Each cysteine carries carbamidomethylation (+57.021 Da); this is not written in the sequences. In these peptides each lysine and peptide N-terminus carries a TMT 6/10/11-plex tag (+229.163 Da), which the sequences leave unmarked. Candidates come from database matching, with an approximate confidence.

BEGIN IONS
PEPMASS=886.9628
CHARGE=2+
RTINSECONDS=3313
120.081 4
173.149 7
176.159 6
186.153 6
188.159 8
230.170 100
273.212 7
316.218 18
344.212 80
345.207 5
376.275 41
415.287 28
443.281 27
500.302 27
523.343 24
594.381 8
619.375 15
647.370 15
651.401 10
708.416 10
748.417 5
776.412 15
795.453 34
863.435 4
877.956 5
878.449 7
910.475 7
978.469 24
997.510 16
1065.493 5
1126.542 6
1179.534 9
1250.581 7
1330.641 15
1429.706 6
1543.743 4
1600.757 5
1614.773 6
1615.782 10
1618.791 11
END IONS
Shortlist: {"NVGFESDSGGAFK": "99%"}
Modified residues: only the fixed ones | Mass error: -2.0 ppm | Matched intensity: 88% | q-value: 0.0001 | Protein match: Nuclear pore complex protein Nup50 (Nup50, Q9JIH2) | Species: Mus musculus | Precursor neutral mass: 1771.911 Da | Order not fixed by the main ion series: none
Fragment ions: y1 376.28, y2 523.34, y3 594.38, y4 651.40, y5 708.42, y6 795.45, y7 910.48, y8 997.51, y9 1126.54, y11 1330.64, y12 1429.71, b1 344.21, b2 443.28, b3 500.30, b4 647.37, b5 776.41, b6 863.44, b7 978.47, b8 1065.49, b10 1179.53, b11 1250.58, a1 316.22, a2 415.29, a4 619.38, a5 748.42, precursor-18(2+) 877.96, precursor-17(2+) 878.45, imm F 120.08, intact tag 230.17

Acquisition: The study covers Homo sapiens and Mus musculus. Conditions of this sample: method: TMT isobaric labelling, high pH reversed-phase fractionation, nanoLC-MS/MS DDA; fraction: fraction 11. Digested with trypsin. The fragments were produced by HCD.